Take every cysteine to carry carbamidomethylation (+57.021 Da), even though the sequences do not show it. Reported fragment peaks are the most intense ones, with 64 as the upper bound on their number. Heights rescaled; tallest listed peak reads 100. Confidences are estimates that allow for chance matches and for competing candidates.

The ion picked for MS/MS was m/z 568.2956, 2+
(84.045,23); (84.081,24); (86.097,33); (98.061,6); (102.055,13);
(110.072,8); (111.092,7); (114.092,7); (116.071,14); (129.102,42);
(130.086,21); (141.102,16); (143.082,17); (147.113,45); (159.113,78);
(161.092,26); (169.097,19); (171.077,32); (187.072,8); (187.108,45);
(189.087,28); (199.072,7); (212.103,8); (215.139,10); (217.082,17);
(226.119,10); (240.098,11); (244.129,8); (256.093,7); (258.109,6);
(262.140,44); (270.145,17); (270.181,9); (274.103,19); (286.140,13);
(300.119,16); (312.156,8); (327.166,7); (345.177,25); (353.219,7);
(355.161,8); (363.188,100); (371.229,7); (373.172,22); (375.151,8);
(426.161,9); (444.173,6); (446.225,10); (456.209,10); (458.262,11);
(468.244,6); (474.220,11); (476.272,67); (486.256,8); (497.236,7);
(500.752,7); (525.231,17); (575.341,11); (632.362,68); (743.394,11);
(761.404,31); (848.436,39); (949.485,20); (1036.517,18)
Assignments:
y1	147.113
y2	262.140
y3	363.188
y4	476.272
y5	575.341
y6	632.362
y7	761.404
y8	848.436
y9	949.485
y10	1036.517
b2	187.108
y1-H2O	129.102
y1-NH3	130.086
y2-H2O	244.129
y3-H2O	345.177
y4-H2O	458.262
y7-H2O	743.394
b2-H2O	169.097
b3-H2O	270.145
a2	159.113
internal ST-CO	161.092
internal ST-H2O	171.077
internal EG	187.072
internal ST	189.087
internal SE-H2O	199.072
internal IT	215.139
internal SE	217.082
internal SEG-H2O	256.093
internal GVI	270.181
internal SEG	274.103
internal EGV	286.140
internal GVIT	371.229
internal SEGV	373.172
internal TSEG	375.151
immonium E-H2O	84.045
immonium K-NH3	84.081
immonium L/I	86.097
immonium E	102.055
Peptide: VSTSEGVITDK
Confidence in the match: firm, 99%
Modified residues: none; Chemical formula: C47H82N12O20; Error: -0.2 ppm; Intensity explained: 81%; Taxon: Staphylococcus aureus; Observed mass: 1134.577 Da; Order taken from the database: none

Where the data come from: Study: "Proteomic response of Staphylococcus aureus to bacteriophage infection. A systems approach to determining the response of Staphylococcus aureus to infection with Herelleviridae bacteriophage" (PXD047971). The sample is from Staphylococcus aureus. Recorded for this sample: strain: SA191REV (sequence type 239); material: cells; medium: LB. The sample was digested using trypsin. The data come from Q Exactive HF.